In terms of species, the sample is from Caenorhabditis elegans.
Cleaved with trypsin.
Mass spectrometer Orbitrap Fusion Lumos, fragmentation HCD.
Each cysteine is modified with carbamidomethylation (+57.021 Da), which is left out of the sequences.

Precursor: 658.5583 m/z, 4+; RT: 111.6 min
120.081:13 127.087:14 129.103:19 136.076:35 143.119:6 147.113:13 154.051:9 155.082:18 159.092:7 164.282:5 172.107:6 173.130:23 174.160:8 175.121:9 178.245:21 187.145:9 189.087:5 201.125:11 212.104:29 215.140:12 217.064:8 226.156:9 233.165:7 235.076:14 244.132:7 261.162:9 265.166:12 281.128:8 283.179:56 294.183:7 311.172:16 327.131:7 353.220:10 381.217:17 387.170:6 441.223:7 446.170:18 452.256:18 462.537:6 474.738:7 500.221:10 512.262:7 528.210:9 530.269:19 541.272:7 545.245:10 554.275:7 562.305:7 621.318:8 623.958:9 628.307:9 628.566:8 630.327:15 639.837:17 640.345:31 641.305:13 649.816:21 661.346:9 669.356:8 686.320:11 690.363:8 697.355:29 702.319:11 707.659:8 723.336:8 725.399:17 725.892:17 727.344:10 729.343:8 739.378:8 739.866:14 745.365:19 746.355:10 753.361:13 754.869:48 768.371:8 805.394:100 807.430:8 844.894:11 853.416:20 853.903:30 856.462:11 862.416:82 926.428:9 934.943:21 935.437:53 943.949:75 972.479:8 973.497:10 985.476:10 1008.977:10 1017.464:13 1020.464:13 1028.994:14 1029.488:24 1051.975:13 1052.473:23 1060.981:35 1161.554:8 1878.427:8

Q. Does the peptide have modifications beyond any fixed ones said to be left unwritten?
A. Yes, modified as follows: oxidation on M8.

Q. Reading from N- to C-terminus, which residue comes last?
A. Lysine (K)

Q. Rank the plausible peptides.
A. {"GPGVSLSM(ox)YNTDDSIRDFAHASFK": "99%"}

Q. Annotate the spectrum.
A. 120.081 immonium F, 127.087 a2, 129.103 y1-H2O, 136.076 immonium Y, 147.113 y1, 155.082 b2, 173.130 internal-SL-CO, 201.125 internal-SL, 212.104 b3, 235.076 internal-SM(ox), 244.132 internal-GVS, 283.179 a4, 294.183 y2, 311.172 b4, 381.217 y3, 452.256 y4, 639.837 y11^2+, 697.355 y12^2+, 707.659 y18^3+, 727.344 b8-H2O, 745.365 b8, 746.355 y13-NH3^2+, 754.869 y13^2+, 805.394 y14^2+, 807.430 y7, 853.416 y15-H2O^2+, 853.903 y15-NH3^2+, 862.416 y15^2+, 934.943 y16-H2O^2+, 935.437 y16-NH3^2+, 943.949 y16^2+, 1017.464 y17^2+, 1051.975 y18-H2O^2+, 1052.473 y18-NH3^2+, 1060.981 y18^2+

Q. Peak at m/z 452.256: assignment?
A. Ion y4 is the peak at m/z 452.256: the last 4 residues (ASFK), charge 1+.

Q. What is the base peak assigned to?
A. m/z 805.394 = y14^2+; the last 14 residues (TDDSIRDFAHASFK), charge 2+.

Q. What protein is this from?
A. Isocitrate dehydrogenase [NADP] (idh-1, H9G2T4), residues 198 to 221.